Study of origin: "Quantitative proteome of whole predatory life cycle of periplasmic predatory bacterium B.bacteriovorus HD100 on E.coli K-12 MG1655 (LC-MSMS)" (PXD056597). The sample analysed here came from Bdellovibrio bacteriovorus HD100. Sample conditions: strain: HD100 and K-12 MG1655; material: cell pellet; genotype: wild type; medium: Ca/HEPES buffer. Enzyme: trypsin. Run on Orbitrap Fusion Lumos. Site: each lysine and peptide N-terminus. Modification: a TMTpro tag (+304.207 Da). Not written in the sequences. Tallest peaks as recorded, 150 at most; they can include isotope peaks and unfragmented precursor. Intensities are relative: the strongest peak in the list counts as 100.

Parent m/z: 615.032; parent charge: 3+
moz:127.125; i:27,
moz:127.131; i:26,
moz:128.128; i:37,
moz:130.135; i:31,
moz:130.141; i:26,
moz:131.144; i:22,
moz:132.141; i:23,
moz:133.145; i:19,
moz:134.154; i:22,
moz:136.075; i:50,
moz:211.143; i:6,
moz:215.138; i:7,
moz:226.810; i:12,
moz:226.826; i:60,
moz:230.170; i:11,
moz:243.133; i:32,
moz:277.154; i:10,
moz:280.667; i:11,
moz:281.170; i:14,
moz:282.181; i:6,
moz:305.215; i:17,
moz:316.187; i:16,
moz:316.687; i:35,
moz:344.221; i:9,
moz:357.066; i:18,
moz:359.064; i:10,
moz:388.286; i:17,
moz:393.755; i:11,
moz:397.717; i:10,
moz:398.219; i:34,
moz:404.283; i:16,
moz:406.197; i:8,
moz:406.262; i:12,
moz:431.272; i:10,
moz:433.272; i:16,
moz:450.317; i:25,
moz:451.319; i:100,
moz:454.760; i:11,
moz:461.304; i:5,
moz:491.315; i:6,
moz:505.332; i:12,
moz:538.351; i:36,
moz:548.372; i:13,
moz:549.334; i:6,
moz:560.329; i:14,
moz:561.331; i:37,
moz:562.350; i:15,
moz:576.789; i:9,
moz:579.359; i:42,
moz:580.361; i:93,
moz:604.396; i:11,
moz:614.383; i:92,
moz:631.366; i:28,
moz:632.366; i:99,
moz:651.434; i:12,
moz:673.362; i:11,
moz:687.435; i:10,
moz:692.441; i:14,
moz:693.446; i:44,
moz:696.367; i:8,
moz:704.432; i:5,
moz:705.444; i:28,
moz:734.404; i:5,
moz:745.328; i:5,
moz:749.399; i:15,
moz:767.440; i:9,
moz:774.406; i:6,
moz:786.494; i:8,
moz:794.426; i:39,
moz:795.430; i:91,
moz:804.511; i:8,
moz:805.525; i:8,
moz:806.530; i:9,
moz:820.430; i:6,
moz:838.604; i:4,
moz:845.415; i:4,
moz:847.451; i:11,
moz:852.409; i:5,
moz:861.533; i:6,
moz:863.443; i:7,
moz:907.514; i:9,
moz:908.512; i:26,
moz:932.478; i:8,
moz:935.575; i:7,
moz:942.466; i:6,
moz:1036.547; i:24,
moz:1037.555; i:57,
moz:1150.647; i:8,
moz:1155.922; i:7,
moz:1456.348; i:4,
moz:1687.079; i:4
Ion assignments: 451.32 y1, 580.36 y2, 693.45 y3, 806.53 y4, 935.58 y5, 433.27 b1, 561.33 b2, 632.37 b3, 795.43 b4, 908.51 b5, 1037.56 b6, 1150.65 b7, 562.35 y2-H2O, 767.44 a4, 215.14 internal LE-CO, 243.13 internal LE, 277.15 internal YL, 406.20 internal YLE, 136.08 immonium Y, 305.22 intact tag, 127.13 reporter ion, 127.13 reporter ion, 128.13 reporter ion, 130.14 reporter ion, 130.14 reporter ion, 131.14 reporter ion, 132.14 reporter ion, 133.15 reporter ion, 134.15 reporter ion
Top candidate: QQAYLELIEK
ID confidence: 0.99
Bond coverage: 9 of 9
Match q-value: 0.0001
Protein's organism: Bdellovibrio bacteriovorus
Likely also present: SVLTVGEEALSK (3+), giving 491.32 b2, 538.35 y2, 604.40 b3, 651.43 y3, 705.44 b4, 804.51 b5, 861.53 b6